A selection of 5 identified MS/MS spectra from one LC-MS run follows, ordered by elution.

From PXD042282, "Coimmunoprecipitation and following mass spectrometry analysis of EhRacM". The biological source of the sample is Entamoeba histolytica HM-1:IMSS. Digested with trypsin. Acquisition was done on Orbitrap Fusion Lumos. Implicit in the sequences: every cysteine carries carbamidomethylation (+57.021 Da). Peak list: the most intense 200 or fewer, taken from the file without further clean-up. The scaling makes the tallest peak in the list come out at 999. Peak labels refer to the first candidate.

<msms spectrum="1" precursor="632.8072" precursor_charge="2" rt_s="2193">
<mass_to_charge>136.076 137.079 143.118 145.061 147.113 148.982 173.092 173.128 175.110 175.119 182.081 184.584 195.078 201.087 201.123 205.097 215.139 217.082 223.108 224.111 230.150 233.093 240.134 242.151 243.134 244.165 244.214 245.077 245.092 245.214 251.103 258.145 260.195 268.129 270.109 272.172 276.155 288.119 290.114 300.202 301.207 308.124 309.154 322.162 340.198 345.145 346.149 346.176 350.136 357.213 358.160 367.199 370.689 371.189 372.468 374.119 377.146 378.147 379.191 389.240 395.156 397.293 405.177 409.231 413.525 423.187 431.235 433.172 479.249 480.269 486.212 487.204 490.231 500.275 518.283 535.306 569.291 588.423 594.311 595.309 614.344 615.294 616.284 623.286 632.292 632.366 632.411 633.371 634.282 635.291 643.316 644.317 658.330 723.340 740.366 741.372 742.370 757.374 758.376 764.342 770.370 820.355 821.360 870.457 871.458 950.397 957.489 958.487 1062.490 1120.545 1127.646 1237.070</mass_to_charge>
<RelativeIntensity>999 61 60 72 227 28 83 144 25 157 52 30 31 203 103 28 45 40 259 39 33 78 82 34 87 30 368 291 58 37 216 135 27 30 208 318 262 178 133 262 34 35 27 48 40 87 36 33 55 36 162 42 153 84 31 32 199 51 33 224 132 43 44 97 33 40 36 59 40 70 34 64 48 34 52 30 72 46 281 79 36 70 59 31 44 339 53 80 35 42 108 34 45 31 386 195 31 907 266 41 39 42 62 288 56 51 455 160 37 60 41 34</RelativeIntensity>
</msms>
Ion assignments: 175.119: y1, 272.172: y2, 409.231: y3, 480.269: y4, 594.311: y5, 757.374: y6, 379.191: y6^2+, 870.457: y7, 957.489: y8, 479.249: y8^2+, 1120.545: y9, 145.061: b2, 308.124: b3, 395.156: b4, 290.114: b3-18, 377.146: b4-18, 490.231: b5-18, 173.128: internal SI-28, 201.123: internal SI, 223.108: internal SY-28, 233.093: internal SY-18, 251.103: internal SY, 486.212: internal YNAH, 136.076: Y immonium, 137.079: Y immonium isotope, 224.111: internal SY-28 isotope, 378.147: b4-18 isotope, 758.376: y6 isotope, 871.458: y7 isotope, 958.487: y8 isotope
Proposed peptide: GSYSIYNAHPR (0.99)
PTMs: none; Elemental formula: C56H81N17O17; Calculated monoisotopic mass: 1263.5996 Da; Matched intensity: 46%; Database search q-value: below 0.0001; Protein: Ribosomal protein S29, putative (EHI_030070, C4LW10); Location: 2-12; Taxon: Entamoeba histolytica

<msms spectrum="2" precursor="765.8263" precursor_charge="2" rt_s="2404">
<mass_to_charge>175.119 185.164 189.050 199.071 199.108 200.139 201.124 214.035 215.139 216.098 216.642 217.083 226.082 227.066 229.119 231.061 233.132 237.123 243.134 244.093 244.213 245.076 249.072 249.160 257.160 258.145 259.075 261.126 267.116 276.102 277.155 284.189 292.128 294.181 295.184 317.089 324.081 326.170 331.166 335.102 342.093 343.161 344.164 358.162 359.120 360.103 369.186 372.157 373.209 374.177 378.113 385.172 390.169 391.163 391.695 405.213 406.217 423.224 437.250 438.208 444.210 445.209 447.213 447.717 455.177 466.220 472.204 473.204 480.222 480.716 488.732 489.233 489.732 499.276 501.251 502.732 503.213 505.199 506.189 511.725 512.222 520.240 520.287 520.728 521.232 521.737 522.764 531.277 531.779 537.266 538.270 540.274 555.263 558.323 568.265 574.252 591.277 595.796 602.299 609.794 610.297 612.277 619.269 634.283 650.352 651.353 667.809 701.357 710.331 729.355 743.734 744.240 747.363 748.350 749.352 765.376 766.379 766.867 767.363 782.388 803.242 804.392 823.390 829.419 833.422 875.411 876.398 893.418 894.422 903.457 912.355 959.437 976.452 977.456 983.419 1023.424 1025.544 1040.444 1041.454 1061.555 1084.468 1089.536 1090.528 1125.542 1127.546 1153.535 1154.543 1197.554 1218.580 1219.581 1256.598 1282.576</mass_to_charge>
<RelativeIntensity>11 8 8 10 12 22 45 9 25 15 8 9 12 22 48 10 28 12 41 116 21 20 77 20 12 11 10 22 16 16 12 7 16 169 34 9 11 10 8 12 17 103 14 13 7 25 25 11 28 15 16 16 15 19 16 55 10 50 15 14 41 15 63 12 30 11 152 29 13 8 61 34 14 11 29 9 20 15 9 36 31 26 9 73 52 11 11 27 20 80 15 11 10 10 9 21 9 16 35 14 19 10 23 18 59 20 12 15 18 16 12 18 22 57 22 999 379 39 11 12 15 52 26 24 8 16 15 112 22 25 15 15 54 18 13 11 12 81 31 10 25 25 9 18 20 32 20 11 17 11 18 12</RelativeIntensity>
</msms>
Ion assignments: 249.072: y2, 378.113: y3, 200.139: b2, 257.160: b3, 501.251: b5, 602.299: b6, 893.418: b8, 447.213: b8^2+, 1040.444: b9, 520.728: b9^2+, 1153.535: b10, 1282.576: b11, 231.061: y2-18, 360.103: y3-18, 437.250: b5-64, 701.357: b7-64, 374.177: b7-18^2+, 829.419: b8-64, 875.411: b8-18, 876.398: b8-17, 438.208: b8-18^2+, 976.452: b9-64, 1023.424: b9-17, 511.725: b9-18^2+, 1089.536: b10-64, 568.265: b10-18^2+, 1218.580: b11-64, 1125.542: a10, 358.162: internal LED, 372.157: internal M(+15.99)LE-18, 390.169: internal M(+15.99)LE, 505.199: internal M(+15.99)LED, 447.717: b8^2+ isotope, 512.222: b9-18^2+ isotope, 521.232: b9^2+ isotope, 521.737: b9^2+ 2nd isotope, 894.422: b8 isotope, 977.456: b9-64 isotope, 1041.454: b9 isotope, 1154.543: b10 isotope, 1219.581: b11-64 isotope
Proposed peptide: KAGPM(+15.99)TYQM(+15.99)LEDD (0.99)
PTMs: oxidation on M5 and oxidation on M9; Elemental formula: C63H99N15O25S2; Calculated monoisotopic mass: 1529.6378 Da; Matched intensity: 22%; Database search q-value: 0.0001; Protein: Antigen (EHI_004370, C4LYQ0); Location: 323-335; Taxon: Entamoeba histolytica

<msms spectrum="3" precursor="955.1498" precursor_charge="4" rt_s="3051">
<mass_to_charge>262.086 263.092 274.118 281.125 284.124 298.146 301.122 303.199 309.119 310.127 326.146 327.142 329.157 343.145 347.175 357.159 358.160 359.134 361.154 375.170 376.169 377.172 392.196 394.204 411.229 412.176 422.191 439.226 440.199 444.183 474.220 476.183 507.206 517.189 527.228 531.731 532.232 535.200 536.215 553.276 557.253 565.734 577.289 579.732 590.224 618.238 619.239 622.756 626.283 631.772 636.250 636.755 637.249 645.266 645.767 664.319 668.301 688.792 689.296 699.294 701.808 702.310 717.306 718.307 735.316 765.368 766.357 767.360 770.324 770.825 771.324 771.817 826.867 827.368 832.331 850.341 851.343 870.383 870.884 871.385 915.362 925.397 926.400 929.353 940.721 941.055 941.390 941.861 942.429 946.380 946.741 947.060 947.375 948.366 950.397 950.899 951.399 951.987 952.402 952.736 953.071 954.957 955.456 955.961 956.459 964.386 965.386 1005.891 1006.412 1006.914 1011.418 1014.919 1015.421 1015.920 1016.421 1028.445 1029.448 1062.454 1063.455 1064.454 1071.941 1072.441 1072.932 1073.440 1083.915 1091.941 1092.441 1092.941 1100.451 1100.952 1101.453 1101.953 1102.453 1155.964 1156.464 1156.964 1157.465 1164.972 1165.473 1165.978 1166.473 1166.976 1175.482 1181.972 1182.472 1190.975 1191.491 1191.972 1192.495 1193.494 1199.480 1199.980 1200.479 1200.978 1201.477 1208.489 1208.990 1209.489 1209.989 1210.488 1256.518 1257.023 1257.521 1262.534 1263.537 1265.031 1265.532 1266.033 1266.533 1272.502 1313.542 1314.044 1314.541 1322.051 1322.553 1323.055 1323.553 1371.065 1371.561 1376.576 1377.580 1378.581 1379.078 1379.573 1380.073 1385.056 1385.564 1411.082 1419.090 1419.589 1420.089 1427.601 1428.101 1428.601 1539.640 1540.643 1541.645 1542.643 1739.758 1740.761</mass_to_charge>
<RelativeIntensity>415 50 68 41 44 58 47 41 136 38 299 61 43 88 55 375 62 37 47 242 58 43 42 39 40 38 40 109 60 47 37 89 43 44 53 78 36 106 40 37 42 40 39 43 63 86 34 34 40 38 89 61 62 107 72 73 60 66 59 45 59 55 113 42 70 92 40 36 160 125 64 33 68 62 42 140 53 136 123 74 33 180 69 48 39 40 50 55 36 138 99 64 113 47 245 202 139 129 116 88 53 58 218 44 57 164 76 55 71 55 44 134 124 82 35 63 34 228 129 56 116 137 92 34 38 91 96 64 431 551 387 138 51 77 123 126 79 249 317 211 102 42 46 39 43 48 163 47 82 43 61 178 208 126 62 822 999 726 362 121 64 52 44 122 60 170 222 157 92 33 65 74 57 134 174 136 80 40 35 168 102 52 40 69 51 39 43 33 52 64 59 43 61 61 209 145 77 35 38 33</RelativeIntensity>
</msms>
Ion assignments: 577.289: y4, 664.319: y5, 765.368: y6, 925.397: y7, 1062.454: y8, 531.731: y8^2+, 1191.491: y9, 1262.534: y10, 631.772: y10^2+, 1376.576: y11, 688.792: y11^2+, 1539.640: y12, 770.324: y12^2+, 826.867: y13^2+, 1739.758: y14, 870.383: y14^2+, 950.397: y15^2+, 1014.919: y16^2+, 1071.941: y17^2+, 1100.451: y18^2+, 1164.972: y19^2+, 1208.489: y20^2+, 1265.031: y21^2+, 1322.051: y22^2+, 1427.601: y24^2+, 262.086: b2, 375.170: b3, 535.200: b4, 636.250: b5, 735.316: b6, 850.341: b7, 964.386: b8, 1175.482: b10, 1006.412: y16-17^2+, 1091.941: y18-17^2+, 1155.964: y19-18^2+, 1156.464: y19-17^2+, 1199.480: y20-18^2+, 1199.980: y20-17^2+, 1256.518: y21-17^2+, 1313.542: y22-17^2+, 1419.090: y24-17^2+, 357.159: b3-18, 517.189: b4-18, 618.238: b5-18, 717.306: b6-18, 832.331: b7-18, 946.380: b8-18, 1272.502: b11-17, 347.175: a3, 507.206: a4, 326.146: internal NPN, 343.145: internal CTV-18, 361.154: internal CTV, 439.226: internal PNNL, 476.183: internal CTVD, 263.092: b2 isotope, 358.160: b3-18 isotope, 376.169: b3 isotope, 532.232: y8^2+ isotope, 619.239: b5-18 isotope, 637.249: b5 isotope, 689.296: y11^2+ isotope, 718.307: b6-18 isotope, 770.825: y12^2+ isotope, 771.324: y12^2+ 2nd isotope, 827.368: y13^2+ isotope, 851.343: b7 isotope, 870.884: y14^2+ isotope, 871.385: y14^2+ 2nd isotope, 926.400: y7 isotope, 947.375: b8-18 isotope, 950.899: y15^2+ isotope, 951.399: y15^2+ 2nd isotope, 965.386: b8 isotope, 1006.914: y16-17^2+ isotope, 1015.421: y16^2+ isotope, 1015.920: y16^2+ 2nd isotope, 1016.421: y16^2+ 3rd isotope, 1063.455: y8 isotope, 1064.454: y8 2nd isotope, 1072.441: y17^2+ isotope, 1092.441: y18-17^2+ isotope, 1092.941: y18-17^2+ 2nd isotope, 1100.952: y18^2+ isotope, 1101.453: y18^2+ 2nd isotope, 1101.953: y18^2+ 3rd isotope, 1156.964: y19-17^2+ isotope, 1157.465: y19-17^2+ 2nd isotope, 1165.473: y19^2+ isotope, 1165.978: y19^2+ 2nd isotope, 1166.473: y19^2+ 3rd isotope, 1192.495: y9 isotope, 1193.494: y9 2nd isotope, 1200.479: y20-17^2+ isotope, 1200.978: y20-17^2+ 2nd isotope, 1201.477: y20-17^2+ 3rd isotope, 1208.990: y20^2+ isotope, 1209.489: y20^2+ 2nd isotope, 1209.989: y20^2+ 3rd isotope, 1257.023: y21-17^2+ isotope, 1257.521: y21-17^2+ 2nd isotope, 1263.537: y10 isotope, 1265.532: y21^2+ isotope, 1266.033: y21^2+ 2nd isotope, 1266.533: y21^2+ 3rd isotope, 1314.044: y22-17^2+ isotope, 1314.541: y22-17^2+ 2nd isotope, 1322.553: y22^2+ isotope, 1323.055: y22^2+ 2nd isotope, 1323.553: y22^2+ 3rd isotope, 1377.580: y11 isotope, 1378.581: y11 2nd isotope, 1379.573: y11 3rd isotope, 1419.589: y24-17^2+ isotope, 1420.089: y24-17^2+ 2nd isotope, 1428.101: y24^2+ isotope, 1428.601: y24^2+ 2nd isotope, 1540.643: y12 isotope, 1541.645: y12 2nd isotope, 1542.643: y12 3rd isotope, 1740.761: y14 isotope
Proposed peptide: CTICTVDNPNNLSEGNECSIYNAEHCTSCNKR (0.99)
PTMs: only the fixed ones; Elemental formula: C149H237N49O59S5; Calculated monoisotopic mass: 3816.5655 Da; Matched intensity: 79%; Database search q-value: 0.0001; Protein: EGF-like domain-containing protein (EHI_006980, A0A8U0WPN4); Location: 244-275; Taxon: Entamoeba histolytica

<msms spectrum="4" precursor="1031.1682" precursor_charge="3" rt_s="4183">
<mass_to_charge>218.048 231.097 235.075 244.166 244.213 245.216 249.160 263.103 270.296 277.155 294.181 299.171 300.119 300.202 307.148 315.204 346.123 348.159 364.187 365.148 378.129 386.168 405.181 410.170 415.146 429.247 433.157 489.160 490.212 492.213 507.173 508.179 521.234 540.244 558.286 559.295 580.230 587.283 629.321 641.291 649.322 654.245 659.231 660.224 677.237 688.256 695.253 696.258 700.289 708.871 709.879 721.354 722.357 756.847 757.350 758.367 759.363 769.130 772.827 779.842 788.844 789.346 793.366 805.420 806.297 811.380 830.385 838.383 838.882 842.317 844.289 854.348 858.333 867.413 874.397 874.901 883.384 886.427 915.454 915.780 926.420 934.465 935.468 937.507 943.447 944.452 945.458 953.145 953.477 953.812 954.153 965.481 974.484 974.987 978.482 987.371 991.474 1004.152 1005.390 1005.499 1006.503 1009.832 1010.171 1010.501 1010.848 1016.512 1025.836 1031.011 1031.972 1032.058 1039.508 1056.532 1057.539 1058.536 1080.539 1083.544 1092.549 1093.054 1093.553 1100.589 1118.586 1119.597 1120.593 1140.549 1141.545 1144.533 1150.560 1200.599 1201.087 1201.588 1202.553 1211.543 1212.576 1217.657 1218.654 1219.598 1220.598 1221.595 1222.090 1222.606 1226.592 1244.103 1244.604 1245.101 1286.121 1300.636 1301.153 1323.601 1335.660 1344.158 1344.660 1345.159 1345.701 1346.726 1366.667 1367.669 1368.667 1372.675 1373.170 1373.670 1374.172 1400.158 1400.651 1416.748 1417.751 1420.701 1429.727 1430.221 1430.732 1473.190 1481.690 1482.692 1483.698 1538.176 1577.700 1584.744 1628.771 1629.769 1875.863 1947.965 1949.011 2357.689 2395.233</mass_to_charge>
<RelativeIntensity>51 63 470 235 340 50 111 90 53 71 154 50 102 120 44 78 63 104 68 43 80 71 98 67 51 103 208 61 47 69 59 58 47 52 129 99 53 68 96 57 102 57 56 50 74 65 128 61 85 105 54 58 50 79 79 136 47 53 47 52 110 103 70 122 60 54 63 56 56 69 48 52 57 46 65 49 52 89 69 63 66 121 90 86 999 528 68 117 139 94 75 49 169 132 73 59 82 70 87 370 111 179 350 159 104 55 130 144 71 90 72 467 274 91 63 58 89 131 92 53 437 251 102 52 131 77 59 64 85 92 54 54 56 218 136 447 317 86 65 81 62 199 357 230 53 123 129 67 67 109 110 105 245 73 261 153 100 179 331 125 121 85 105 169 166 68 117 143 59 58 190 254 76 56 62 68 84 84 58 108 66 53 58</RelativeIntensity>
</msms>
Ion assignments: 294.181: y2, 649.322: y5, 805.420: y6, 934.465: y7, 1005.499: y8, 1118.586: y9, 1217.657: y10, 1345.701: y11, 1416.748: y12, 708.871: y12^2+, 1947.965: y17, 974.484: y17^2+, 1092.549: y19^2+, 1200.599: y21^2+, 1244.103: y22^2+, 1300.636: y23^2+, 1344.158: y24^2+, 1372.675: y25^2+, 915.454: y25^3+, 953.145: y26^3+, 235.075: b2, 348.159: b3, 405.181: b4, 492.213: b5, 1144.533: b11, 788.844: b15^2+, 838.383: b16^2+, 1473.190: b27^2+, 277.155: y2-17, 965.481: y17-18^2+, 1083.544: y19-18^2+, 1141.545: y20-17^2+, 1335.660: y24-17^2+, 1420.701: y26-17^2+, 587.283: b6-18, 1080.539: b11-64, 779.842: b15-18^2+, 1009.832: precursor-64^3+, 299.171: internal VAQ, 346.123: internal DTE, 789.346: b15^2+ isotope, 838.882: b16^2+ isotope, 935.468: y7 isotope, 953.477: y26^3+ isotope, 953.812: y26^3+ 2nd isotope, 954.153: y26^3+ 3rd isotope, 974.987: y17^2+ isotope, 1006.503: y8 isotope, 1010.171: precursor-64^3+ isotope, 1010.501: precursor-64^3+ 2nd isotope, 1093.054: y19^2+ isotope, 1093.553: y19^2+ 2nd isotope, 1119.597: y9 isotope, 1120.593: y9 2nd isotope, 1218.654: y10 isotope, 1244.604: y22^2+ isotope, 1245.101: y22^2+ 2nd isotope, 1344.660: y24^2+ isotope, 1345.159: y24^2+ 2nd isotope, 1373.170: y25^2+ isotope, 1373.670: y25^2+ 2nd isotope, 1374.172: y25^2+ 3rd isotope, 1417.751: y12 isotope
Proposed peptide: SM(+15.99)LGSLSTDHVSDTEVAQVLAERPEEFK (0.99)
PTMs: oxidation on M2; Elemental formula: C131H211N35O49S; Calculated monoisotopic mass: 3090.4816 Da; Matched intensity: 41%; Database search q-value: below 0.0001; Protein: Ubiquitin-conjugating enzyme family protein (EHI_025230, C4M310); Location: 113-140; Taxon: Entamoeba histolytica
Probably co-isolated: STEDFDFYIGQEAENAPK, 2+, precursor 1030.96. Ions: 244.166: y2, 315.204: y3, 429.247: y4, 433.157: b4, 558.286: y5, 629.321: y6, 695.253: b6, 758.367: y7, 842.317: b7, 886.427: y8, 943.447: y9, 1005.390: b8, 1056.532: y10, 1219.598: y11, 1366.667: y12, 1481.690: y13

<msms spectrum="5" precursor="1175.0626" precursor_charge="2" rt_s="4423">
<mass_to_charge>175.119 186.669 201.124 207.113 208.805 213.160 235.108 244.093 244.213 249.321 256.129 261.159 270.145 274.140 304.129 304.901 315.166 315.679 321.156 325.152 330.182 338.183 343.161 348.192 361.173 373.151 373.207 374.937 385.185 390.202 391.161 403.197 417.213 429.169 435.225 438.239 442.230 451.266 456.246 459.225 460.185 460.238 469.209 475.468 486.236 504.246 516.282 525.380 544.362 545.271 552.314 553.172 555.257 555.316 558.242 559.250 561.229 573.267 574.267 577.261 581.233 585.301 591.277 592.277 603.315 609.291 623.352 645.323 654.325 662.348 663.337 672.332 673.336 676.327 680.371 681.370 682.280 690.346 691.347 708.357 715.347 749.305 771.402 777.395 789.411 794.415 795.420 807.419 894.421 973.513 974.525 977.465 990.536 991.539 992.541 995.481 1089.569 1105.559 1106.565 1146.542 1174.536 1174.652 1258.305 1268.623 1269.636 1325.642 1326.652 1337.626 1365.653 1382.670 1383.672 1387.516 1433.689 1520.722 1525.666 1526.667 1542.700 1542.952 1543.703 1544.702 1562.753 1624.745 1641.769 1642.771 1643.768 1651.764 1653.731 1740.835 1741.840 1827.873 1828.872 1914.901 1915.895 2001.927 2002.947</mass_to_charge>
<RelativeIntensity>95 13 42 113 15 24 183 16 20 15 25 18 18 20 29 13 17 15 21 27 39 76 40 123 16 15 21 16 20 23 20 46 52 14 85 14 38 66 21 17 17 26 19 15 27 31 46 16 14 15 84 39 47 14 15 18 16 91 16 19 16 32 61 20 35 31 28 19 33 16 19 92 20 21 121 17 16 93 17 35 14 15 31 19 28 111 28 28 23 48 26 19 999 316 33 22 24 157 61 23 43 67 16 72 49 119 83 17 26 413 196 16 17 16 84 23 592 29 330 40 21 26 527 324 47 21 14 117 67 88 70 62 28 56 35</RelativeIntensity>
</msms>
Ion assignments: 175.119: y1, 338.183: y2, 451.266: y3, 552.314: y4, 623.352: y5, 680.371: y6, 794.415: y7, 990.536: y9, 1105.559: y10, 1268.623: y11, 1325.642: y12, 1382.670: y13, 1542.700: y14, 1641.769: y15, 1740.835: y16, 1827.873: y17, 1914.901: y18, 2001.927: y19, 235.108: b2, 348.192: b3, 435.225: b4, 609.291: b6, 708.357: b7, 807.419: b8, 321.156: y2-17, 777.395: y7-17, 973.513: y9-17, 654.325: y12-18^2+, 1365.653: y13-17, 1525.666: y14-17, 1624.745: y15-17, 330.182: b3-18, 417.213: b4-18, 504.246: b5-18, 591.277: b6-18, 690.346: b7-18, 789.411: b8-18, 207.113: a2, 201.124: internal LS, 256.129: internal SSV-18, 261.159: internal FL, 274.140: internal SSV, 361.173: internal SSSV, 373.207: internal SSVV, 592.277: b6-18 isotope, 681.370: y6 isotope, 691.347: b7-18 isotope, 795.420: y7 isotope, 974.525: y9-17 isotope, 991.539: y9 isotope, 992.541: y9 2nd isotope, 1106.565: y10 isotope, 1269.636: y11 isotope, 1326.652: y12 isotope, 1383.672: y13 isotope, 1526.667: y14-17 isotope, 1543.703: y14 isotope, 1544.702: y14 2nd isotope, 1642.771: y15 isotope, 1643.768: y15 2nd isotope, 1741.840: y16 isotope, 1828.872: y17 isotope, 1915.895: y18 isotope
Proposed peptide: SFLSSSVVCGGYDPVNGATLYR (0.99)
PTMs: only the fixed ones; Elemental formula: C103H157N27O34S; Calculated monoisotopic mass: 2348.1107 Da; Matched intensity: 80%; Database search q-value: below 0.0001; Protein: proteasome endopeptidase complex (EHI_024470, C4M0I9); Location: 106-127; Taxon: Entamoeba histolytica